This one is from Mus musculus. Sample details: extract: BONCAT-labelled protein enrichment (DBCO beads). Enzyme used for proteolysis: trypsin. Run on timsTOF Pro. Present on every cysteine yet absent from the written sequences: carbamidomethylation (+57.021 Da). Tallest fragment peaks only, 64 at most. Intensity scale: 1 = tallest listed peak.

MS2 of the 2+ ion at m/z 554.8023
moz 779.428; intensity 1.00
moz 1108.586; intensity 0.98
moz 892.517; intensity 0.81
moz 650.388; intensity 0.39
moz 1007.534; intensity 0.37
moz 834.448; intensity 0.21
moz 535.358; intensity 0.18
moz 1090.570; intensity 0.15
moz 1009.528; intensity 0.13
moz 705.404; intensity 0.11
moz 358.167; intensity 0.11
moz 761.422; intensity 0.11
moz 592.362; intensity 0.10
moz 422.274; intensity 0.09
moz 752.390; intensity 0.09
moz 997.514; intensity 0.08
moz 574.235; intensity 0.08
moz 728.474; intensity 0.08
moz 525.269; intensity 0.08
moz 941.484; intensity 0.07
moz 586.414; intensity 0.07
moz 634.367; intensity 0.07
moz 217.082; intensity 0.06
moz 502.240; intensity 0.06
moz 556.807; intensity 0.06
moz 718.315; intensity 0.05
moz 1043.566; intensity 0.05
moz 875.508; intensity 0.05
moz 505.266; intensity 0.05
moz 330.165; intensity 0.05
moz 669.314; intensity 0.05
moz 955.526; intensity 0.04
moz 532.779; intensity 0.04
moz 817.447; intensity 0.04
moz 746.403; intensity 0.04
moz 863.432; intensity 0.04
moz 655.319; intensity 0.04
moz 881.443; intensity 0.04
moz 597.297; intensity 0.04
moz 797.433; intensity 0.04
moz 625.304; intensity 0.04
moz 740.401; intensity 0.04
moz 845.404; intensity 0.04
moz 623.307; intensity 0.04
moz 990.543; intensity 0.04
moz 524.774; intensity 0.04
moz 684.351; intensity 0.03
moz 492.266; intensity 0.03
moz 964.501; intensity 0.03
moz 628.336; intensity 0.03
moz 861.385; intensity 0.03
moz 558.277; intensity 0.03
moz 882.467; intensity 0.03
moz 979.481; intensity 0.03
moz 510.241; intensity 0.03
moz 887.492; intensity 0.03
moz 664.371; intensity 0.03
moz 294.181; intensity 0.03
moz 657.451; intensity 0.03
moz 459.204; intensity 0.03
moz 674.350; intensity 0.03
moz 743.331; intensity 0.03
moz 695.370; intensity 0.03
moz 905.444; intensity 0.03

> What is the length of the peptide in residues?
Length: 9 residues.

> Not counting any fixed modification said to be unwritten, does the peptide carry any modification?
No reportable modification.

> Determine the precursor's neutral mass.
Using (m/z − 1.00728) × 2, the mass is 1107.590 Da.

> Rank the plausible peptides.
TDIEDLFKK 0.99

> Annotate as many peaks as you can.
217.08 [b2] | 330.17 [b3] | 422.27 [y3] | 459.20 [b4] | 535.36 [y4] | 574.24 [b5] | 650.39 [y5] | 669.31 [b6-18] | 761.42 [y6-18] | 779.43 [y6] | 892.52 [y7] | 1007.53 [y8] | 1108.59 [precursor]

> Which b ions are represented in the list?
b2, b3, b4 and b5.

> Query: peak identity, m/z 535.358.
Ion: y4. m/z: 535.358. Corresponds to the last 4 residues (LFKK), charge 1+.

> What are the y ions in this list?
y3, y4, y5, y6, y7 and y8.